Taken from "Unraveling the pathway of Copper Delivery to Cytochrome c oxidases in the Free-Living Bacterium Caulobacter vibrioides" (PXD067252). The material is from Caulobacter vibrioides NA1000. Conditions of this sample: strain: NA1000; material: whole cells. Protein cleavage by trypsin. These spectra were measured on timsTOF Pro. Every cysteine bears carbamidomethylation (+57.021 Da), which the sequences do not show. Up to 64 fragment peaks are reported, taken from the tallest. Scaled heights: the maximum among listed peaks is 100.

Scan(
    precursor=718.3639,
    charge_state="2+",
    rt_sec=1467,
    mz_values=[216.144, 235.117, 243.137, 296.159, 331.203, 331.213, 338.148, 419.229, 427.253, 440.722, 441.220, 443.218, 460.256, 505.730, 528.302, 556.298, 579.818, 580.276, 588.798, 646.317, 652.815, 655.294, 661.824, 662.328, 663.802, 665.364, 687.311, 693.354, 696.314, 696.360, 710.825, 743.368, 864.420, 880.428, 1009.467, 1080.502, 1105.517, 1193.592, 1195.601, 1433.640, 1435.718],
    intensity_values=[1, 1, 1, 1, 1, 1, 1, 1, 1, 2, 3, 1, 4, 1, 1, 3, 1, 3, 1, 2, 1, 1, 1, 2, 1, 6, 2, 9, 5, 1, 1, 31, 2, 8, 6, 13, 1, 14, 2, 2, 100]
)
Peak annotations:
m/z 331.213: y3 +VGR
m/z 460.256: y4 +E
m/z 646.317: y6 +AD
m/z 743.368: y7 +P
m/z 880.428: y8 +H
m/z 440.722: y8(2+)
m/z 1009.467: y9 +E
m/z 1080.502: y10 +A
m/z 1193.592: y11 +I
m/z 661.824: y12(2+) +E
m/z 243.137: b2 +IE
m/z 427.253: b4 +IA
m/z 556.298: b5 +E
m/z 693.354: b6 +H
m/z 1105.517: b10
m/z 443.218: y4-17
m/z 652.815: y12-18(2+)
m/z 528.302: a5
m/z 665.364: a6
m/z 1435.718: p
m/z 235.117: internal HP
m/z 338.148: internal AEH
m/z 662.328: y12(2+) 13C
ID: IEIAEHPADEVGR - 0.99
Formula: C61H98N18O22; Calculated mass: 1434.7103 Da; Precursor mass error: +2.0 ppm; Matched intensity: 88%; Cleavages seen: 9 of 12; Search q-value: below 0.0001; Residues the ladder does not order: A8-D9, V11-R13